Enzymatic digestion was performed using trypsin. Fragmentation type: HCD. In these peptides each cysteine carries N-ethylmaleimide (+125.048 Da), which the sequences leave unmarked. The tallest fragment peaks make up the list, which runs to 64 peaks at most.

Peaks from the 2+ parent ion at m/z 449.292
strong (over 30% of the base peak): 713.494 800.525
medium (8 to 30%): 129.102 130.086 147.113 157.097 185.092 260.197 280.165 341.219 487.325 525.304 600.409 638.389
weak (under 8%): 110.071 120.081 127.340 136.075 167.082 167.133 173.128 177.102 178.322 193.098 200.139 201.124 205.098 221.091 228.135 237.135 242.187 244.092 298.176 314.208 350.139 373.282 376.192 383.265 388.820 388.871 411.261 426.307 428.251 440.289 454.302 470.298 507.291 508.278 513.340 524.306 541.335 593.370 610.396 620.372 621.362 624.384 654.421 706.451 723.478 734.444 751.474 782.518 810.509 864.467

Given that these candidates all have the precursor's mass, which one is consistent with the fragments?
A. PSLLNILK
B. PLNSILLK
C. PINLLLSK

Selected: A, PSLLNILK. Compare the matched b and y ions: 13 for A, 7 for B and 3 for C.

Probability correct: 99%
Peak assignments: 129.10 y1-H2O; 130.09 y1-NH3; 147.11 y1; 157.10 a2; 167.08 b2-H2O; 173.13 SL-CO internal; 185.09 b2; 200.14 LN-CO internal; 201.12 SL internal; 228.14 LN internal; 242.19 y2-H2O; 260.20 y2; 280.17 b3-H2O; 298.18 b3; 314.21 SLL internal; 341.22 LLN internal; 373.28 y3; 383.27 a4; 411.26 b4; 428.25 SLLN internal; 440.29 precursor-H2O++; 454.30 LLNI internal; 470.30 y4-NH3; 487.33 y4; 507.29 b5-H2O; 508.28 b5-NH3; 525.30 b5; 600.41 y5; 610.40 a6; 620.37 b6-H2O; 621.36 b6-NH3; 638.39 b6; 713.49 y6; 723.48 a7; 734.44 b7-NH3; 751.47 b7; 782.52 y7-H2O; 800.53 y7